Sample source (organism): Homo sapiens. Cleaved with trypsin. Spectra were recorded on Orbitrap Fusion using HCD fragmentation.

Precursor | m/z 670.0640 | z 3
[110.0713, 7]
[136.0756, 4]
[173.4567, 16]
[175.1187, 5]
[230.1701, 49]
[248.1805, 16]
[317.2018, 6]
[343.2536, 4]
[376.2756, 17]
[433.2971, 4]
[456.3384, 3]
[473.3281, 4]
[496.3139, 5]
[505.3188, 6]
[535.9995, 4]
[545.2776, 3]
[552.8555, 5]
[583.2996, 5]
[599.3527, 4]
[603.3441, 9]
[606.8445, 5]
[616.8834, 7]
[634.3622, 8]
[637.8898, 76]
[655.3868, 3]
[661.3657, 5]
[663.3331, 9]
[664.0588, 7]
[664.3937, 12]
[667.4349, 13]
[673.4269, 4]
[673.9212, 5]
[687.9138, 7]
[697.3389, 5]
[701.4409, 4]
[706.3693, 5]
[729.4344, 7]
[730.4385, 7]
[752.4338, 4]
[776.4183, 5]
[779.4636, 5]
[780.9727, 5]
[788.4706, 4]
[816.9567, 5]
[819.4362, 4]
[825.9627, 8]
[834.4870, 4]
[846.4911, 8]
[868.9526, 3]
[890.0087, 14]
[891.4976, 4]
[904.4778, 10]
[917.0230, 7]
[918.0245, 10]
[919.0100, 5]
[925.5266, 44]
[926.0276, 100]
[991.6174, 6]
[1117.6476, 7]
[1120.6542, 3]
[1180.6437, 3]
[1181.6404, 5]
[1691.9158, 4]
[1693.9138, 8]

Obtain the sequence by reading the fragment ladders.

Charge 3+ and m/z 670.0640 put the neutral mass of the precursor at 2007.170 Da.

The y ions, taken from the C-terminus, build up from water plus a proton (19.018):
y1 376.2756: +357.2578 = K(+229.16)
y2 505.3188: +129.0432 = E
y3 634.3622: +129.0434 = E
y4 991.6174: +357.2552 = K(+229.16)
The last y ion falls 1016.56 short of MH+, which corresponds to unidentified residues

For the b series, read from the N-terminus and start from a proton (1.007):
b1 317.2018: +316.1945 = S with the terminal +229.16
b ion 663.3331: +346.1313 = unidentified residues
b ion 776.4183: +113.0852 = L/I
b ion 904.4778: +128.0595 = Q

b 904.4778 plus y 991.6174 differs from the neutral mass plus two protons by 113.09 = L/I

The steps fix [TMT6plex]-S[346.1313 Da]LQLK[TMT6plex]EEK[TMT6plex], where a mass stands for residues that they leave open. Mass does not tell L from I, so L stands for either.

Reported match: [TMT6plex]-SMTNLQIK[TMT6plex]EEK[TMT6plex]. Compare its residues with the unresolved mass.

- MTN: calculated 346.131, observed 346.1313
Whole peptide: calculated 2007.164 Da, measured 2007.170.

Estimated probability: 99%
Identified fragments: 230.17 cleaved tag | 317.20 b1 | 376.28 y1 | 496.31 y4^2 | 505.32 y2 | 552.86 y5^2 | 616.88 y6^2 | 634.36 y3 | 663.33 b4 | 664.06 p-18^3 | 664.39 p-17^3 | 673.43 y7^2 | 687.91 b8^2 | 729.43 IK[TMT6plex]EE internal | 752.43 b9^2 | 776.42 b5 | 780.97 y9^2 | 816.96 b10^2 | 846.49 y10^2 | 904.48 b6 | 991.62 y4